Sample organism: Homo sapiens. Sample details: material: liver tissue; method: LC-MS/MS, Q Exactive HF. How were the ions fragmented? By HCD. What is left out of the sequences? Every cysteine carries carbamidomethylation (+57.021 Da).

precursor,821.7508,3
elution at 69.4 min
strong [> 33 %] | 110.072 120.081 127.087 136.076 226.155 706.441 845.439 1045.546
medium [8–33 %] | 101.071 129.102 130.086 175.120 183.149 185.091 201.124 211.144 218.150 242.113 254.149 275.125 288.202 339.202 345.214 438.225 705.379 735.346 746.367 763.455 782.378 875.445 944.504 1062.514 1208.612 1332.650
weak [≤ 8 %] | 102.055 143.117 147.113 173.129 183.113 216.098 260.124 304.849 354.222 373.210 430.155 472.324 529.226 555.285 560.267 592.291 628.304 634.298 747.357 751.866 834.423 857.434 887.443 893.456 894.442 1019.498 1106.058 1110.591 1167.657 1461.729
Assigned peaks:
136.076,Y immonium
120.081,F immonium
845.439,y8
110.072,H immonium
1045.546,y10
944.504,y9
705.379,b6
275.125,b2
746.367,y7
218.150,y2
130.086,y1-NH3
129.102,y1-H2O
875.445,b8-H2O
101.071,Q immonium
1208.612,y11
438.225,b8-H2O++
201.124,y2-NH3
430.155,int DENA
628.304,b11++
893.456,b8
555.285,b10-H2O++
216.098,int SQ
751.866,b13-NH3++
592.291,b5
147.113,y1
102.055,E immonium
Top candidate: HHFLGISTFSQYTVVDENAVAK 99%
Chemical formula: C112H167N29O34
Explained intensity: 53%
Organism: Homo sapiens
Measured neutral mass: 2462.231 Da